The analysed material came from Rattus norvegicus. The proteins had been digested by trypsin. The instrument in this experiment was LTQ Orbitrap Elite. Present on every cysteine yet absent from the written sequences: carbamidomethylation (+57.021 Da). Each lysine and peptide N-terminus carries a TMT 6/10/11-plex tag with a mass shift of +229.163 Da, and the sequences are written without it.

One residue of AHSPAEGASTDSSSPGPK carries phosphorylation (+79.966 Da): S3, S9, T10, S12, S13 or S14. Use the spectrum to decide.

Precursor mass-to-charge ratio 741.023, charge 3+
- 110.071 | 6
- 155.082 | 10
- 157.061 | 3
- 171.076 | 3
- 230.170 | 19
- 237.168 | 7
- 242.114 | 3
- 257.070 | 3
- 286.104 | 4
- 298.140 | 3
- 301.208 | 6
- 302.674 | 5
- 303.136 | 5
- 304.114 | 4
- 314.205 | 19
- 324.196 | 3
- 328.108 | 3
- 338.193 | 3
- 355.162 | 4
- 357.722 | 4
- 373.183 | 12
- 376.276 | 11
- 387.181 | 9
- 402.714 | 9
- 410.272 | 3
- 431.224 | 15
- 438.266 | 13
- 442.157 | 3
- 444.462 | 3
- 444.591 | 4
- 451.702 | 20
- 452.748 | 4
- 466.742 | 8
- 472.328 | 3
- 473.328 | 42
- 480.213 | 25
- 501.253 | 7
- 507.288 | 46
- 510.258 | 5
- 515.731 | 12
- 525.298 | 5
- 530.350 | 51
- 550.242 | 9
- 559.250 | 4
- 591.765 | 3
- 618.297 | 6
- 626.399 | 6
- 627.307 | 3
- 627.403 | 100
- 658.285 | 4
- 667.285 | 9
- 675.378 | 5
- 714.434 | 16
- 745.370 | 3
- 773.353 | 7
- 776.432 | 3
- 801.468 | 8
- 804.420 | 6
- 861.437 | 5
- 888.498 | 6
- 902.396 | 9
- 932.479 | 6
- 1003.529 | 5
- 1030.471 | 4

Checked against b_6++ at 451.702, b_7++ at 480.213 and b_8++ at 515.731: S3 fits, no fit for S9. Modification at S3 explains b_6++ at 451.702, b_7++ at 480.213 and b_8++ at 515.731; modification at T10 does not. S3 accounts for b_6++ at 451.702, b_7++ at 480.213 and b_8++ at 515.731, which S12 cannot do. Assigned site S3: AHS(ph)PAEGASTDSSSPGPK.

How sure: high, 99%
Annotated peaks: 376.276 (y_1+); 473.328 (y_2+); 237.168 (y_2++); 530.350 (y_3+); 627.403 (y_4+); 314.205 (y_4++); 714.434 (y_5+); 357.722 (y_5++); 801.468 (y_6+); 888.498 (y_7+); 1003.529 (y_8+); 301.208 (b_1+); 438.266 (b_2+); 303.136 (b_3++); 773.353 (b_5+); 387.181 (b_5++); 902.396 (b_6+); 451.702 (b_6++); 480.213 (b_7++); 515.731 (b_8++); 559.250 (b_9++); 667.285 (b_11++); 507.288 (b_3-H3PO4+); 302.674 (b_4-H3PO4++); 675.378 (b_5-H3PO4+); 338.193 (b_5-H3PO4++); 804.420 (b_6-H3PO4+); 402.714 (b_6-H3PO4++); 861.437 (b_7-H3PO4+); 431.224 (b_7-H3PO4++); 932.479 (b_8-H3PO4+); 466.742 (b_8-H3PO4++); 510.258 (b_9-H3PO4++); 550.242 (b_9-H2O++); 618.297 (b_11-H3PO4++); 658.285 (b_11-H2O++); 410.272 (a_2+); 155.082 (internal PG); 242.114 (internal SPG); 286.104 (internal STD-H2O); 298.140 (internal PAE); 304.114 (internal STD); 355.162 (internal PAEG); 110.071 (immonium H); 230.170 (cleaved tag)